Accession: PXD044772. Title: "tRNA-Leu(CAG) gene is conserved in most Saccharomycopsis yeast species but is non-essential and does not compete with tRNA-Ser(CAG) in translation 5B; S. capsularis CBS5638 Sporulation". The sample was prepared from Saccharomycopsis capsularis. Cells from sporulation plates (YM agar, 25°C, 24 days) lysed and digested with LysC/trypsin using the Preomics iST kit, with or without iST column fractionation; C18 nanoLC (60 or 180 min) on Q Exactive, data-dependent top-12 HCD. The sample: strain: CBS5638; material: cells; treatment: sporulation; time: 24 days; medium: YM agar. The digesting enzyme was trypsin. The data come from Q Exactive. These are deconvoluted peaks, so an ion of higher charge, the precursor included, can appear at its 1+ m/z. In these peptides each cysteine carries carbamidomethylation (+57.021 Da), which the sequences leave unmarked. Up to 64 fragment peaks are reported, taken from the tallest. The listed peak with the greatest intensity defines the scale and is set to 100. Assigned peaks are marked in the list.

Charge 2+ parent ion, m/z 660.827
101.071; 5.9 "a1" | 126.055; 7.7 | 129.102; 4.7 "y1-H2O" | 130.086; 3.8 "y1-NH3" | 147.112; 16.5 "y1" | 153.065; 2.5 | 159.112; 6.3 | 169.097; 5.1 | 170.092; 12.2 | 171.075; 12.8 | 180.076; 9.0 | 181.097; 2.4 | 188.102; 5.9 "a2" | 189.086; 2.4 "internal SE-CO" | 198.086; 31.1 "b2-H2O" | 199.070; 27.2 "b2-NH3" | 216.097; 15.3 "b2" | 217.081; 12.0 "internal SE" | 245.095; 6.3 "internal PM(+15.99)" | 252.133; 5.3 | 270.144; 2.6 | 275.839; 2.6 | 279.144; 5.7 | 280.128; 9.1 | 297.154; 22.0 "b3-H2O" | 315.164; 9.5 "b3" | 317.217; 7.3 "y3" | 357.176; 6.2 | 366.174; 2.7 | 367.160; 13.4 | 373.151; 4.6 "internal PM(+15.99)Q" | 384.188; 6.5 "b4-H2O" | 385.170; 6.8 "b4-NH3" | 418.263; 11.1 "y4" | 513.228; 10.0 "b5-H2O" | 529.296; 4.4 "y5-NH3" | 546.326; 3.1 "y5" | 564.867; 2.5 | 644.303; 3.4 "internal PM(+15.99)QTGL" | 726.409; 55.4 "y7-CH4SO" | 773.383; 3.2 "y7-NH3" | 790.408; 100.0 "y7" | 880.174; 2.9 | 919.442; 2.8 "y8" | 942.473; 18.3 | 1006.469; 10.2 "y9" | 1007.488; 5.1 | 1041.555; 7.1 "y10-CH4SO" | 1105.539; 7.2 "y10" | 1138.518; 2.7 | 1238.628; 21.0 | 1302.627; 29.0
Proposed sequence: QSVSEPM(+15.99)QTGLK (0.98)
Mods: oxidation on M7
Calculated monoisotopic mass: 1319.6391 Da
Explained intensity: 68%
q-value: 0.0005
Measured neutral mass: 1319.639 Da
Residues the ladder does not order: Q1-S2, P6-M7, G10-L11